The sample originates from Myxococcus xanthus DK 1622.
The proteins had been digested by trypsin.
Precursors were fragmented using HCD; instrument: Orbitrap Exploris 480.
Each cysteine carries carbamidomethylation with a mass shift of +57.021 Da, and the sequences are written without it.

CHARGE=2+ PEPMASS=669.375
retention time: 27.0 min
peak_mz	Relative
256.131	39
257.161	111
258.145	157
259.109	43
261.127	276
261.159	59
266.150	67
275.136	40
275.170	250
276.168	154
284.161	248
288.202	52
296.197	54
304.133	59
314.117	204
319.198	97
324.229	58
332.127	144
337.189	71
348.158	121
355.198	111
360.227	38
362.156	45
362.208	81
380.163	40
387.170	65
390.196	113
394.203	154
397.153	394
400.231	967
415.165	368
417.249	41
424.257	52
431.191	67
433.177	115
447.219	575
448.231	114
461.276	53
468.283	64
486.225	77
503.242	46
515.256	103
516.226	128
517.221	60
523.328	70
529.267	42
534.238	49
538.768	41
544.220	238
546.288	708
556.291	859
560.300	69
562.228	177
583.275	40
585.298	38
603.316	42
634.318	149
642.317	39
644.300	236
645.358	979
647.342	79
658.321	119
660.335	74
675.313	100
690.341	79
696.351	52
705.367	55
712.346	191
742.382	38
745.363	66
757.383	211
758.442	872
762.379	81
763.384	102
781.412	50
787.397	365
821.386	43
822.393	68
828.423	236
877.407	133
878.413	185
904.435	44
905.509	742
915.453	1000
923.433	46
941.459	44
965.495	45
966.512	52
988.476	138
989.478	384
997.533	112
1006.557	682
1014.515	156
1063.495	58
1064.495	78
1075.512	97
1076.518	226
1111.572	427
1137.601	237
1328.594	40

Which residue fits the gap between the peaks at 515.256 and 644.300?
Gap 129.044: glutamate (E), residue mass 129.043.

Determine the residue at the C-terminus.
Arginine (R).

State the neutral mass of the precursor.
1336.735 Da. Working: subtract the proton mass 1.00728 from the m/z, then multiply by 2.

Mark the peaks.
y4 400.231 | y5 +D 515.256 | y6 +E 644.300 | y7 +L 757.383 | y8 +A 828.423 | y9 +S 915.453 | y10 +V 1014.515 | y11 +P 1111.572 | y11^2 556.291 | b3 +LLP 324.229 | VSA internal 258.145 | PVS-H2O internal 266.150 | PVS internal 284.161 | PVSA internal 355.198 | PVSAL internal 468.283

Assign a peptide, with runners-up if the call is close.
LLPVSALEDPGAR
Posterior probability: 0.99
Lower-ranked matches: none in contention
Apparently also in the isolation window: EAMTFIVVGDQK (2+, m/z 669.34): y2 275.170 | b3 332.127 | y3 390.196 | b4 433.177 | y4 447.219 | y5 546.288 | y6 645.358 | y7 758.442 | y8 905.509 | y9 1006.557 | y10 1137.601